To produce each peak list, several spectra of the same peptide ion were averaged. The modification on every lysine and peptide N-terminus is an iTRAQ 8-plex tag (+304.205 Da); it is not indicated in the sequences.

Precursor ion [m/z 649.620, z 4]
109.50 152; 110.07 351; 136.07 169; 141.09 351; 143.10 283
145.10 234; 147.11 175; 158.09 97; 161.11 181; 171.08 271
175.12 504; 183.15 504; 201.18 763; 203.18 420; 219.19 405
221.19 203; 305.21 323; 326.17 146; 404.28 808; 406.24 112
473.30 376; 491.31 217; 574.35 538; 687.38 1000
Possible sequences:
1. VSTVSTSPIDGQKPGTSGLR - 0.60
Peak identities: 158.09 y1-NH3+, 175.12 y1+, 305.21 tag ion, 326.17 internal-PID, 404.28 b1+, 473.30 b2-H2O+, 491.31 b2+, 574.35 b3-H2O+, 687.38 y7+

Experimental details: The sample originates from Arabidopsis thaliana. Fragmented using HCD.